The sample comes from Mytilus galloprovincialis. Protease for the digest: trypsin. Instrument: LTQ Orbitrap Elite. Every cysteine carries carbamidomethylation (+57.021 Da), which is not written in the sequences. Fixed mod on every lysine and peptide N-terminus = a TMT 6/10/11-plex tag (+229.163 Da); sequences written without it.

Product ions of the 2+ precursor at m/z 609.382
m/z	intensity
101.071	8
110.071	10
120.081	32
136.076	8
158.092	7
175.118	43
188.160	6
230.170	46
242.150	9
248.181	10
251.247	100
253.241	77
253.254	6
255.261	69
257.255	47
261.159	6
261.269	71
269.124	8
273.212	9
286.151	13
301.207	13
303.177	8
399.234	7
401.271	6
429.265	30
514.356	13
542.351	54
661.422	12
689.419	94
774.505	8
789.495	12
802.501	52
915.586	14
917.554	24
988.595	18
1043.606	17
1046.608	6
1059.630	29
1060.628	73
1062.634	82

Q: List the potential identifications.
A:
#1 AQLFLLQR, very high

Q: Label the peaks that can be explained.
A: 101.071 Q immonium, 120.081 F immonium, 158.092 y1-NH3, 175.118 y1, 230.170 tag ion, 273.212 a1, 286.151 y2-NH3, 301.207 b1, 303.177 y2, 399.234 y3-NH3, 401.271 a2, 429.265 b2, 514.356 a3, 542.351 b3, 661.422 a4, 689.419 b4, 774.505 a5, 789.495 y6, 802.501 b5, 915.586 b6, 917.554 y7